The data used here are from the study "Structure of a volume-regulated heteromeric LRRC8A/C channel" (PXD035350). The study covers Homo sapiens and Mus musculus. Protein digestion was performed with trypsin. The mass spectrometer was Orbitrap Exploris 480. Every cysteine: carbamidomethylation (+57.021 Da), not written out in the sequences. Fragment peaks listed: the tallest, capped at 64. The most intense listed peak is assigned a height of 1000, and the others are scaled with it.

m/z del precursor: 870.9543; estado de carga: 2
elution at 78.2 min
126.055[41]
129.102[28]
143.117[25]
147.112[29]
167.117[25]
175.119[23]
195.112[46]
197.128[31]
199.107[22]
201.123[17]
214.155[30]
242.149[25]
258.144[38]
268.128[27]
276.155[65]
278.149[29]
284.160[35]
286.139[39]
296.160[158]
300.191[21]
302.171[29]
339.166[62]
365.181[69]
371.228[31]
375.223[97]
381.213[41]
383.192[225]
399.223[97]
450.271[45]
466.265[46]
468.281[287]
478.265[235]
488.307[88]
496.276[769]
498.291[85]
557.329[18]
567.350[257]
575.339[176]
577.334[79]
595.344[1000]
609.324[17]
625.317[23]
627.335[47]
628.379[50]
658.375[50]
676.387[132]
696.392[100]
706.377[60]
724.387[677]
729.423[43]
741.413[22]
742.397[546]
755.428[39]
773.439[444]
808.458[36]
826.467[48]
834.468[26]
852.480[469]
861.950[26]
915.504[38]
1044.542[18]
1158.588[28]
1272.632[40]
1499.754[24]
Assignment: QLNLNNEWTPDKLR - 0.90
Chemical formula: C76H121N23O24; Calculated monoisotopic mass: 1739.8955 Da; Mass error: -0.8 ppm; Explained intensity: 5%; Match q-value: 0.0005; Order not fixed by the main ion series: Q1-L2, N3-L4, P10-L13
Assignments:
126.055[41] = none
129.102[28] = none
143.117[25] = none
147.112[29] = none
167.117[25] = none
175.119[23] = y1
195.112[46] = none
197.128[31] = none
199.107[22] = none
201.123[17] = none
214.155[30] = a2
242.149[25] = b2
258.144[38] = none
268.128[27] = none
276.155[65] = none
278.149[29] = none
284.160[35] = none
286.139[39] = none
296.160[158] = none
300.191[21] = none
302.171[29] = none
339.166[62] = b3-NH3
365.181[69] = none
371.228[31] = none
375.223[97] = none
381.213[41] = none
383.192[225] = none
399.223[97] = none
450.271[45] = none
466.265[46] = none
468.281[287] = none
478.265[235] = none
488.307[88] = none
496.276[769] = none
498.291[85] = none
557.329[18] = none
567.350[257] = none
575.339[176] = none
577.334[79] = none
595.344[1000] = none
609.324[17] = none
625.317[23] = none
627.335[47] = none
628.379[50] = y5
658.375[50] = none
676.387[132] = none
696.392[100] = none
706.377[60] = none
724.387[677] = none
729.423[43] = y6
741.413[22] = none
742.397[546] = none
755.428[39] = none
773.439[444] = none
808.458[36] = none
826.467[48] = none
834.468[26] = none
852.480[469] = none
861.950[26] = prec-H2O 2+
915.504[38] = y7
1044.542[18] = y8
1158.588[28] = y9
1272.632[40] = y10
1499.754[24] = y12